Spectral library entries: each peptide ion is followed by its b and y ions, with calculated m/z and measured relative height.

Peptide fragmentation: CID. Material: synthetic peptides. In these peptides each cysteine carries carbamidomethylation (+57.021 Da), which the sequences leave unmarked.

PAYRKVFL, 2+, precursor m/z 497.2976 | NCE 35
169.10 40 b2+
279.17 230 y2+
308.68 10 b5++
358.22 90 b6++
413.25 50 y6++
431.75 999 b7++
448.77 90 y7++
488.26 280 b4+
506.33 10 y4+
616.36 90 b5+
662.43 20 y5+
715.42 380 b6+
825.50 120 y6+
862.49 30 b7+
896.54 60 y7+

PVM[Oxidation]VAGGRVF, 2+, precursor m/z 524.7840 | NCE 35
166.09 40 y1+
197.13 170 b2+
265.15 40 y2+
344.16 599 b3+
392.71 310 b8++
421.26 30 y3+
426.72 220 y8++
442.24 769 b9++
443.23 360 b4+
476.26 120 y9++
478.28 140 y4+
514.27 320 b5+
535.30 959 y5+
571.29 60 b6+
606.34 999 y6+
628.31 10 b7+
705.40 749 y7+
784.41 80 b8+
852.44 779 y8+
883.48 70 b9+
951.51 50 y9+

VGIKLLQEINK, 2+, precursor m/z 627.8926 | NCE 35
261.16 240 y2+
270.18 50 b3+
374.24 170 y3+
398.28 130 b4+
441.28 30 b8++
493.31 619 y8++
497.82 10 b9++
503.28 220 y4+
511.36 320 b5+
549.85 220 y9++
554.84 20 b10++
578.36 230 y10++
631.34 20 y5+
744.43 809 y6+
752.50 200 b7+
857.51 999 y7+
881.55 310 b8+
985.60 250 y8+
994.63 490 b9+
1098.69 20 y9+
1108.67 190 b10+

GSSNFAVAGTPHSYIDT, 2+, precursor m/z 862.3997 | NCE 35
493.20 60 b5+
511.24 30 y4+
564.24 50 b6+
598.27 30 y5+
663.31 270 b7+
688.82 50 b14++
734.35 250 b8+
735.33 100 y6+
745.36 200 b15++
746.86 30 y14++
790.37 10 y15++
791.37 110 b9+
802.87 420 b16++
832.38 589 y7+
892.42 120 b10+
933.43 220 y8+
990.45 709 y9+
1061.49 999 y10+
1126.53 30 b12+
1160.56 290 y11+
1213.56 40 b13+
1231.60 230 y12+
1376.62 70 b14+
1378.66 60 y13+
1489.71 40 b15+

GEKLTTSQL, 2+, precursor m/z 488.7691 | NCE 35
187.07 130 b2+
260.16 220 y2+
315.17 240 b3+
315.68 40 b6++
347.19 360 y3+
359.19 70 b7++
423.22 769 b8++
428.25 390 b4+
448.24 849 y4+
460.26 20 y8++
529.30 999 b5+
549.29 380 y5+
630.35 509 b6+
662.37 629 y6+
717.38 350 b7+
790.47 380 y7+
845.44 779 b8+

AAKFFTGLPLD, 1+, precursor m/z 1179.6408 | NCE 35
565.31 20 b5+
666.36 60 b6+
723.38 30 b7+
762.40 10 y7+
836.47 999 b8+
909.47 20 y8+
933.52 30 b9+
1037.57 40 y9+
1046.60 200 b10+
1108.60 20 y10+

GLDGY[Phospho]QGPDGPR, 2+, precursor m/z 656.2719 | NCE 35
272.17 90 y2+
286.14 70 b3+
329.19 450 y3+
343.16 30 b4+
444.22 30 y4+
485.19 20 y8++
513.71 120 y9++
541.27 450 y5+
571.22 819 y10++
586.19 260 b5+
598.29 999 y6+
627.76 70 y11++
714.25 230 b6+
726.35 549 y7+
771.27 120 b7+
868.32 20 b8+
969.38 140 y8+
983.35 320 b9+
1026.40 320 y9+
1040.37 40 b10+
1137.42 20 b11+
1141.43 140 y10+

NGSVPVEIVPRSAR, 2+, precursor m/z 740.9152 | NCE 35
246.16 32 y2+
259.10 48 b3+
333.19 64 y3+
358.17 32 b4+
399.75 97 y7++
455.22 32 b5+
464.27 48 y8++
489.29 32 y4+
513.81 48 y9++
554.29 113 b6+
562.33 999 y10++
574.82 32 b11++
586.34 242 y5+
611.87 161 y11++
618.34 48 b12++
653.86 81 b13++
655.38 177 y12++
683.34 177 b7+
685.41 210 y6+
796.42 32 b8+
798.49 226 y7+
895.49 32 b9+
927.54 64 y8+
992.54 16 b10+
1026.61 64 y9+
1123.66 451 y10+
1148.64 32 b11+
1222.73 64 y11+
1235.67 32 b12+
1306.71 129 b13+

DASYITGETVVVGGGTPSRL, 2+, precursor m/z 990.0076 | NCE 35
375.24 20 y3+
437.17 20 b4+
471.77 10 y10++
472.29 420 y4+
521.31 20 y11++
550.25 70 b5+
573.34 110 y5+
630.36 100 y6+
651.30 50 b6+
687.38 260 y7+
708.32 20 b7+
744.40 999 y8+
771.93 20 y16++
837.36 100 b8+
843.47 509 y9+
853.46 60 y17++
896.98 50 y18++
924.46 380 b19++
932.49 230 y19++
938.41 90 b9+
942.54 470 y10+
1037.48 130 b10+
1041.61 110 y11+
1136.55 250 b11+
1142.65 170 y12+
1235.62 330 b12+
1271.70 60 y13+
1292.64 110 b13+
1328.72 150 y14+
1349.66 50 b14+
1406.68 60 b15+
1429.76 150 y15+
1507.73 230 b16+
1542.85 30 y16+
1691.81 10 b18+